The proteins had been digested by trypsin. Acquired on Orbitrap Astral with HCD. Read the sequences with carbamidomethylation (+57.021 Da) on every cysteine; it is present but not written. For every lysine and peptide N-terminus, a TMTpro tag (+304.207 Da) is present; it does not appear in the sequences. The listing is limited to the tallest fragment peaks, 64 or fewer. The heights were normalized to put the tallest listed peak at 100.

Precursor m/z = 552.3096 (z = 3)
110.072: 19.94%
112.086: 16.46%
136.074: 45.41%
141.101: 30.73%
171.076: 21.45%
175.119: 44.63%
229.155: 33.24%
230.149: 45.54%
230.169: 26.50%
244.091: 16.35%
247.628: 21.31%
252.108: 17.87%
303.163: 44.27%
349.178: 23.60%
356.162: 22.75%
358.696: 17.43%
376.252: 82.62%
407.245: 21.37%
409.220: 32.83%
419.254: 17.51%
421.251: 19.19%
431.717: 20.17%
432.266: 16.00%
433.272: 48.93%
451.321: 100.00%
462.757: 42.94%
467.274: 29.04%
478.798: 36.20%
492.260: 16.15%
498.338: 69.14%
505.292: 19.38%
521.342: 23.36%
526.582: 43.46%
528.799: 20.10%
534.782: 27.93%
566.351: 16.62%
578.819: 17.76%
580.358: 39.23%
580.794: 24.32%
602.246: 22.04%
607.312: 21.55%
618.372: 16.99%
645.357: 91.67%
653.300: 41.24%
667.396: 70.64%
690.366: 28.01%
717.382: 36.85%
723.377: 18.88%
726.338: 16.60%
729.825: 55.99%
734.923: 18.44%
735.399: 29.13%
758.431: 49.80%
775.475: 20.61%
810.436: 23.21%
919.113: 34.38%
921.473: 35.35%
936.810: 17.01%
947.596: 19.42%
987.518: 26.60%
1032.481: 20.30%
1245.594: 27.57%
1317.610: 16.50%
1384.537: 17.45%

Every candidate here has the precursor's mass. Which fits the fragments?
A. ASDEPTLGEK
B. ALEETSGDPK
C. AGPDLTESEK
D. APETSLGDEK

Candidate C. Matched b and y ions by option: 3 for A, 3 for B, 7 for C and 3 for D.

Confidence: 99%
Marked peaks: y1 = 451.32, y2 = 580.36, y3 = 667.40, b1 = 376.25, b2 = 433.27, b4 = 645.36, b5 = 758.43